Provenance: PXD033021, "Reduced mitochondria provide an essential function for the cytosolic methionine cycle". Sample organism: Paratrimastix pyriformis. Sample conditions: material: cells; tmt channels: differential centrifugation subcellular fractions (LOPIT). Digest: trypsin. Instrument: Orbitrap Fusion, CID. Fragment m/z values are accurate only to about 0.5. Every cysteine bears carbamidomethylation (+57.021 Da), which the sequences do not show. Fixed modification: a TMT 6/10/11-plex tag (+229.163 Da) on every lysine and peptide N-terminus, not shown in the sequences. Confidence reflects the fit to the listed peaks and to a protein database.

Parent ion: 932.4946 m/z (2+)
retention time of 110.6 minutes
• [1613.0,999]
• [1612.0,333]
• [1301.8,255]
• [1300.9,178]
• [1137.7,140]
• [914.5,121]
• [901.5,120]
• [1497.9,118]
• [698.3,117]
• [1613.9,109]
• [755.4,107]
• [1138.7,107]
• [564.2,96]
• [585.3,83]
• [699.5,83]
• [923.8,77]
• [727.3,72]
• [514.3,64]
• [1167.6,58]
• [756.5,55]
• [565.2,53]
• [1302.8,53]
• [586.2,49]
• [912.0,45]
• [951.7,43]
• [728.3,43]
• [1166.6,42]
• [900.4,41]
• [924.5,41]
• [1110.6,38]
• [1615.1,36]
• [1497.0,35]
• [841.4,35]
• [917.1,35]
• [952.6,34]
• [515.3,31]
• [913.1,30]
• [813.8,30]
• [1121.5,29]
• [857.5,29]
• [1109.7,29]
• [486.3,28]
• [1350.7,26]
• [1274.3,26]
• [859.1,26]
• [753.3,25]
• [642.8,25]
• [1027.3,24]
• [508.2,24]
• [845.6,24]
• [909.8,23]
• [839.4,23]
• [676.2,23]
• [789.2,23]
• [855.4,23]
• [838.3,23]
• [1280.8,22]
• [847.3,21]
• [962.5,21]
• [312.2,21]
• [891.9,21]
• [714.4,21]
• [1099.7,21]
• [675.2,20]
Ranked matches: {"ANVALGPVGEYPVDPH": 0.99}
PTMs: only the fixed ones | Calculated monoisotopic mass: 1862.9730 Da | Mass error: +0.9 ppm | Matched intensity: 30% | Bonds covered: 8 of 15 | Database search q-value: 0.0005 | Neutral mass: 1862.975 Da | Specificity: one end was not made by the enzyme
Assigned peaks:
b14 1612.0
b10 1137.7
b5 698.3
b6 755.4
b10 iso1 1138.7
y5 564.2
b4 585.3
y6 727.3
b3 514.3
b6 iso1 756.5
b8 951.7
y6 iso1 728.3
y11 1166.6
a3 486.3
y13 1350.7
y7-H2O 838.3